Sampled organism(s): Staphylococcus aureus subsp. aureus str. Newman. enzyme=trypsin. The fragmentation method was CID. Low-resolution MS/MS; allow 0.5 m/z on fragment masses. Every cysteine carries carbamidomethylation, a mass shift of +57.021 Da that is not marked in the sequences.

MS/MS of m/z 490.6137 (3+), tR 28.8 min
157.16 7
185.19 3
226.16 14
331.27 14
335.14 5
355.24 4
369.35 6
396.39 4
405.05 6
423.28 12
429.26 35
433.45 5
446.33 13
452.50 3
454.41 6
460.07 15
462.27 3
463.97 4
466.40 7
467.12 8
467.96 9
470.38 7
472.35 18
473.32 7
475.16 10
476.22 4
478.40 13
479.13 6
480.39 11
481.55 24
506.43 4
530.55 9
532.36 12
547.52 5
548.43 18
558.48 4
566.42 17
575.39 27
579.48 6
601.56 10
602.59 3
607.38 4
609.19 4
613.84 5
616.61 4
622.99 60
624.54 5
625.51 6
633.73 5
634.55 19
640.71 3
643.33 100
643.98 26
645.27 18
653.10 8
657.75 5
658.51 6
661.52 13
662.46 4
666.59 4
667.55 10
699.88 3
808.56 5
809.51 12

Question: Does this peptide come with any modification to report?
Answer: Yes. Modification(s): a heavy SILAC label on K3, a heavy SILAC label on K10 and a heavy SILAC label on K13.

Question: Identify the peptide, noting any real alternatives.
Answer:
- AIK[Label:13C(6)15N(2)]EETELGK[Label:13C(6)15N(2)]EAK[Label:13C(6)15N(2)]: 0.99

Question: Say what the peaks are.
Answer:
157.16	a2
185.19	b2
226.16	y2
331.27	y6^2+
355.24	y3
429.26	y11^3+
446.33	y8^2+
467.12	y12^3+
481.55	b9-18^2+
548.43	y5
558.48	b10^2+
566.42	y10-18^2+
575.39	y10^2+
579.48	b5
622.99	b11^2+
634.55	y11-18^2+
643.33	y11^2+
658.51	b12^2+
661.52	y6
809.51	b7

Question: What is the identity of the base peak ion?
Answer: The peak at m/z 643.33 belongs to y11^2+, i.e. the last 11 residues (KEETELGKEAK), charge 2+.

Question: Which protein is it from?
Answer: Adenylate kinase (adk, P65201), residues 38 to 50.